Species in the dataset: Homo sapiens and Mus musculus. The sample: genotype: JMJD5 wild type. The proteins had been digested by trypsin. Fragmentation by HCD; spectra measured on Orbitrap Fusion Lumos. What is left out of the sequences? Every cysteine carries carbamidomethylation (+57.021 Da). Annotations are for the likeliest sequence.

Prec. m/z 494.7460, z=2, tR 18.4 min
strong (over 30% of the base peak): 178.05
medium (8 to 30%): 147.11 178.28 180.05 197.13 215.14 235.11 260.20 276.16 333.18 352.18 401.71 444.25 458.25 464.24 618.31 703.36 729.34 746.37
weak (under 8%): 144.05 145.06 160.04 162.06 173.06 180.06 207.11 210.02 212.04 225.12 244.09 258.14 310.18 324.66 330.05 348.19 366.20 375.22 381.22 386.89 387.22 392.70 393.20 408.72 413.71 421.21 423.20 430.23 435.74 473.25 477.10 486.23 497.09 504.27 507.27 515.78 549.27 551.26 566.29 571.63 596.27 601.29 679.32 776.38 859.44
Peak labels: y1 = 147.11; y5 2+ = 352.18; y5 = 703.36; b1 = 173.06; b5 = 679.32; a2 = 258.14; y4-NH3 = 549.27; y6 2+ = 408.72; y4 = 566.29; y3-NH3 = 421.21; b3 = 423.20; prec-NH3 2+ = 486.23; y2 = 310.18; b4 = 551.26; a1 = 145.06
Ranked matches: {"[Carbamyl]-ELHQQYK": 0.85}
Modified residues: carbamylation on the N-terminus
Theoretical neutral mass: 987.4774 Da
Backbone bonds with an ion: 6 of 6